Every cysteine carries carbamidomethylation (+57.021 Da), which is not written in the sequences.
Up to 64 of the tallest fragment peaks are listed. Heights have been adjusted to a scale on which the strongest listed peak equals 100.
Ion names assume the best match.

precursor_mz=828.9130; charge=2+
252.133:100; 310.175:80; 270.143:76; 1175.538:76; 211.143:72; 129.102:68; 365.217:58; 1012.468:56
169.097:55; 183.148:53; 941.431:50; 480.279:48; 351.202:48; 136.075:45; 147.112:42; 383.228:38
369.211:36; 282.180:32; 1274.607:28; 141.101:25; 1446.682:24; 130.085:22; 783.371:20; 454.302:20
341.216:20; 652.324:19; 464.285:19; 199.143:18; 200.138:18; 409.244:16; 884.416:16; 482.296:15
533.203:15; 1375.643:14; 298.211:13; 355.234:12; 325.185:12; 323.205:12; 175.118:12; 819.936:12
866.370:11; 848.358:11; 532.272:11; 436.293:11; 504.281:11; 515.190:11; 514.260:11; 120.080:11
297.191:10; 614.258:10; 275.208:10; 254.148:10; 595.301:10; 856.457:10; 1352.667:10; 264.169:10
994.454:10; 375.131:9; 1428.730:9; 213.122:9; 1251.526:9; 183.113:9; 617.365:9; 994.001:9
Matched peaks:
| m/z | ion |
|---|---|
| 147.112 | y1 +K |
| 310.175 | y2 +Y |
| 409.244 | y3 +V |
| 480.279 | y4 +A |
| 595.301 | y5 +D |
| 652.324 | y6 +G |
| 783.371 | y7 +M |
| 884.416 | y8 +T |
| 941.431 | y9 +G |
| 1012.468 | y10 +A |
| 1175.538 | y11 +Y |
| 1274.607 | y12 +V |
| 1375.643 | y13 +T |
| 1446.682 | y14 +A |
| 211.143 | b2 +LP |
| 282.180 | b3 +A |
| 383.228 | b4 +T |
| 482.296 | b5 +V |
| 129.102 | y1-18 |
| 130.085 | y1-17 |
| 994.454 | y10-18 |
| 264.169 | b3-18 |
| 365.217 | b4-18 |
| 464.285 | b5-18 |
| 856.457 | b9-18 |
| 183.148 | a2 |
| 355.234 | a4 |
| 454.302 | a5 |
| 141.101 | int PA-28 |
| 169.097 | int PA |
| 252.133 | int PAT-18 |
| 270.143 | int PAT |
| 369.211 | int PATV |
| 375.131 | int MGDA |
| 532.272 | int PATVY |
| 136.075 | imm. Y |
Putative peptide: LPATVYAGTMGDAVYK
ID confidence: 0.99
Not ruled out: none close
Modifications: none; Elemental formula: C75H117N17O23S; Taxon: Nitrospira moscoviensis

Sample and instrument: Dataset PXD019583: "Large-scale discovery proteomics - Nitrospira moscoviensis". This one is from Nitrospira moscoviensis. Recorded for this sample: run type: fraction series; strain: M-1; genome: NZ_CP011801.1; material: cells; medium: NOB mineral salts medium with nitrite; setting: membrane bioreactor, steady state; extract: soluble protein fraction, high pH reversed-phase fractionated; fraction: high pH fraction 4. Proteolysis was carried out with trypsin. The experiment used Q Exactive as its mass spectrometer.